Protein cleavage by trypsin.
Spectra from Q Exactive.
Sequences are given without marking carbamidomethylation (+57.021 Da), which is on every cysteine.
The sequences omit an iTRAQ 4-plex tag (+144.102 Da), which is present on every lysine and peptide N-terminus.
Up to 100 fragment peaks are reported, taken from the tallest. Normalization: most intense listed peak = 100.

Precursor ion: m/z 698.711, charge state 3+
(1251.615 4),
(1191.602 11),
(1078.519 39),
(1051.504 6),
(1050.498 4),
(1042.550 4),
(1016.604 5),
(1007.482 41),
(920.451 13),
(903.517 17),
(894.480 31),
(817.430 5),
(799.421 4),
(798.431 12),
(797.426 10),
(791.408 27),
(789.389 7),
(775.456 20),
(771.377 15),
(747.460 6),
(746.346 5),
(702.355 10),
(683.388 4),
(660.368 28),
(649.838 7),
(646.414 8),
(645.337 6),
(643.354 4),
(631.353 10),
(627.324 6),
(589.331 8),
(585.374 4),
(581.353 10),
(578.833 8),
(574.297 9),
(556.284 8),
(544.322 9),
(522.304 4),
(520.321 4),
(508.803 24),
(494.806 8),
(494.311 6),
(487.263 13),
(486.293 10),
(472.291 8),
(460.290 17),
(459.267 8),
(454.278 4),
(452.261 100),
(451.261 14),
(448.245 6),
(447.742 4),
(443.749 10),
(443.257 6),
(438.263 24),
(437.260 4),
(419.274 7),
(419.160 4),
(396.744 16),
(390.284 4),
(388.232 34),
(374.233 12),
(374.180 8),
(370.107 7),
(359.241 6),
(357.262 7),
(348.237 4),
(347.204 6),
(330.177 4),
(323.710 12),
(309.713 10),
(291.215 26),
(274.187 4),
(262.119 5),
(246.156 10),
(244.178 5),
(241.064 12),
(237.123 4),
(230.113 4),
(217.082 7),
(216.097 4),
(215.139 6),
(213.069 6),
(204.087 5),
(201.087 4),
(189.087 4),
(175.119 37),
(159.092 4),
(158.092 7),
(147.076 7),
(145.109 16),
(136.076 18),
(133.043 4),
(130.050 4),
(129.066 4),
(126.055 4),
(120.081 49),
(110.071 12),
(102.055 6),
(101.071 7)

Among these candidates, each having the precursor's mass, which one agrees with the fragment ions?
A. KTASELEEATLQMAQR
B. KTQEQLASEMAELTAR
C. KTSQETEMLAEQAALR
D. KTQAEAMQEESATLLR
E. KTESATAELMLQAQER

Choice B (KTQEQLASEMAELTAR). Matches (b and y ions) = 2 for A, 20 for B, 2 for C, 4 for D and 2 for E.

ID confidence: 99%
Fragment annotation:
452.261 → b5^2+
1007.482 → y9
1078.519 → y10
175.119 → y1
388.232 → b4^2+
660.368 → y6
791.408 → y7
508.803 → b6^2+
775.456 → b4
903.517 → b5
460.290 → y4
145.109 → whole tag
920.451 → y8
323.710 → b3^2+
1191.602 → y11
246.156 → y2
443.749 → b5-17^2+
544.322 → b7^2+
578.833 → b8-18^2+
646.414 → b3
589.331 → y5
101.071 → imm. Q
158.092 → y1-17
217.082 → internal SE
347.204 → y3
215.139 → internal LT
443.257 → y4-17
102.055 → imm. E
747.460 → a4
1016.604 → b6
330.177 → y3-17
189.087 → internal SE-28
643.354 → b9-18^2+
419.160 → internal ASEM
201.087 → internal AE
230.113 → internal TQ